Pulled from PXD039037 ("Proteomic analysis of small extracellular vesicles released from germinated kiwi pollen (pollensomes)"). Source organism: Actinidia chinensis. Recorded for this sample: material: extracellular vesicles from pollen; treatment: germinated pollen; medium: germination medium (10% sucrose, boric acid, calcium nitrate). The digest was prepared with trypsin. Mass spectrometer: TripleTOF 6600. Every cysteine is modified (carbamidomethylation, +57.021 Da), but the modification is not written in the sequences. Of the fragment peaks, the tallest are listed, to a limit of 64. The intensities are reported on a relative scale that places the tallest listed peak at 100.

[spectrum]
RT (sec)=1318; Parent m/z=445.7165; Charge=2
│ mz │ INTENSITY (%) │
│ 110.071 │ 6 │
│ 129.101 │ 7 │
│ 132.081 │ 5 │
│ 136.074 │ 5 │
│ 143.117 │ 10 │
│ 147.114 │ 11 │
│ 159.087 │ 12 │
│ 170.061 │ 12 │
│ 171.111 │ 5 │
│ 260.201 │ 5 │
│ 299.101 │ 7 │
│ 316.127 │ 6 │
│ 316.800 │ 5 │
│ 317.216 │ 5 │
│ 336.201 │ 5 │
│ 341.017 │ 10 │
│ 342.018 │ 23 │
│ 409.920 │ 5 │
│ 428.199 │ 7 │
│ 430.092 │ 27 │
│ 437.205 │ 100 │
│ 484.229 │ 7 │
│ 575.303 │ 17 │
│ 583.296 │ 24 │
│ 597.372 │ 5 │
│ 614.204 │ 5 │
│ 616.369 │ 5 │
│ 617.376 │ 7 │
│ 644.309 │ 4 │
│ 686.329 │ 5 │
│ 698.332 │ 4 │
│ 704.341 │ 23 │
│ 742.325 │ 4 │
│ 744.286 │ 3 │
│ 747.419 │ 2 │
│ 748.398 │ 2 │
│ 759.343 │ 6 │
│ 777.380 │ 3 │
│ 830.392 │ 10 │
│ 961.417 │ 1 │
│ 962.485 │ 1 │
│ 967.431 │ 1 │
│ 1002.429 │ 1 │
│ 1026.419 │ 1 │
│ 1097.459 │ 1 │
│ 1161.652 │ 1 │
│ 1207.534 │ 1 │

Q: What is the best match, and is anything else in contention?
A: WEDEAIK
ID confidence: 0.95
Competing matches: nothing close

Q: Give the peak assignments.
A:
129.101  y1-H2O
147.114  y1
260.201  y2
316.127  b2
437.205  prec-NH3 2+
575.303  y5
686.329  y6-H2O
704.341  y6

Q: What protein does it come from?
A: Thioredoxin-like protein Clot (CEY00_Acc16195, A0A2R6QQ20), residues 105 to 111; number of other genes with the same peptide: 2.

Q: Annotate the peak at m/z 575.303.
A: The peak at m/z 575.303 is assigned to y5, which represents the last 5 residues (DEAIK), charge 1+.

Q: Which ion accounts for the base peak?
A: The ion at m/z 437.205 is prec-NH3 2+, corresponding to the whole peptide after loss of ammonia.